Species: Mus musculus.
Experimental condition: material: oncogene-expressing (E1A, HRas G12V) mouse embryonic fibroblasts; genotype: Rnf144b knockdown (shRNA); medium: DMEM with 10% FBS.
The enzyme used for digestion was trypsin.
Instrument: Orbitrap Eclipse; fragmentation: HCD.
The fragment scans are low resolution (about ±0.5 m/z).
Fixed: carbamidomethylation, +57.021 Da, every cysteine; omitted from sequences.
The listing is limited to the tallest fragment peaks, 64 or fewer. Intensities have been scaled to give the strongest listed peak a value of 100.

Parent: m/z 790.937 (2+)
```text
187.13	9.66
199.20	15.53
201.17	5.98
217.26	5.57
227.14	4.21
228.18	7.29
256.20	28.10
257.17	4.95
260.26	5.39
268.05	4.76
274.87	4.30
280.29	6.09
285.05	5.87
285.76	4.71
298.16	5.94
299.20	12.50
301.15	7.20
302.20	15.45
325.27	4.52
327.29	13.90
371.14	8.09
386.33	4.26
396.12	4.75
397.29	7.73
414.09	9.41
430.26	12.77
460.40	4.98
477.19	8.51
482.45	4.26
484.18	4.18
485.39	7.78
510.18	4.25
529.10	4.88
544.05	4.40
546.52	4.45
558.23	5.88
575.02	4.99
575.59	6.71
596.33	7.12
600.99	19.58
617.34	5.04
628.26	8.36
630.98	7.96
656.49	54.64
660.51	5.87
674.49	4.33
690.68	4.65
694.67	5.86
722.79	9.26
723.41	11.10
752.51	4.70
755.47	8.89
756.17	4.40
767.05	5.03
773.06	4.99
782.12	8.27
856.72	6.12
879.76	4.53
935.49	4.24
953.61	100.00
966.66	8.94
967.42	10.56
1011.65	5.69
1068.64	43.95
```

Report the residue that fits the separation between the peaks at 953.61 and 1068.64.
A difference of 115.03 is observed; it matches aspartate (D), residue mass 115.03.

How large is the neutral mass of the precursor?
Mass (neutral) 1579.859 Da, computed as (m/z − 1.00728) × 2.

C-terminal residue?
Lysine, symbol K.

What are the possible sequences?
VVGAWDPTVPVAEIK
Assignment confidence: 99%

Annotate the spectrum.
y9: 953.61
y6: 656.49
y10: 1068.64
b3: 256.20
b2: 199.20
b4: 327.29
a4: 299.20
y7: 755.47
y9^2: 477.19
b6: 628.26
prec-H2O^2: 782.12
a5: 485.39
a3: 228.18
y2: 260.26
y4: 460.40

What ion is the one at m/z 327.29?
Peak m/z 327.29 -> b4: the first 4 residues (VVGA), charge 1+.

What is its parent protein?
Glutathione peroxidase 7 (Gpx7, Q99LJ6), residues 154 to 168.

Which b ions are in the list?
b2, b3, b4 and b6.

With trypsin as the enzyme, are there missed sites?
Zero missed sites.